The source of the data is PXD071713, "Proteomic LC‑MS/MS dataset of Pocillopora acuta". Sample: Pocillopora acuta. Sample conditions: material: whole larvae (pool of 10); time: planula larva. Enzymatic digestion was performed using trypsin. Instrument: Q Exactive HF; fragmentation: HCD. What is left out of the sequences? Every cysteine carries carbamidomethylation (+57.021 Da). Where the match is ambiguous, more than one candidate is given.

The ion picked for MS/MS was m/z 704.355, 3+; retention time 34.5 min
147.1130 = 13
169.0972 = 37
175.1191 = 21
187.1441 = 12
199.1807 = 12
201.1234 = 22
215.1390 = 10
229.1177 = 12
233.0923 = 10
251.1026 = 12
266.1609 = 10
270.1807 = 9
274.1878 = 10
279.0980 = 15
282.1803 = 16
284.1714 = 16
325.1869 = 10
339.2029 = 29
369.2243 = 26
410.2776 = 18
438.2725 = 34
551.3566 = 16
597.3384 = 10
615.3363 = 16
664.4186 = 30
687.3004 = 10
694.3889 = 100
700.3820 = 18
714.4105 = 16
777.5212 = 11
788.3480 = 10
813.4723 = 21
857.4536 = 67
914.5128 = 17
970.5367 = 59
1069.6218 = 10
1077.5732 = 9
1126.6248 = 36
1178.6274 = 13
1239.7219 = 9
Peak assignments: 147.1130 is y1 +K, 284.1714 is y2 +H, 664.4186 is y6, 279.0980 is b2 +YD, 266.1609 is y2-H2O, 251.1026 is a2
Putative IDs:
1) YDNFNLEDSHVLPGLIHK [low, 60%]
Precursor neutral mass: 2110.043 Da
Likely interfering peptide: PAIGVIYPPPEVR, 2+, precursor 704.40. Ions: 169.0972 is b2, 175.1191 is y1, 274.1878 is y2, 282.1803 is b3, 339.2029 is b4, 438.2725 is b5, 551.3566 is b6, 597.3384 is y5, 694.3889 is y6, 857.4536 is y7, 970.5367 is y8, 1126.6248 is y10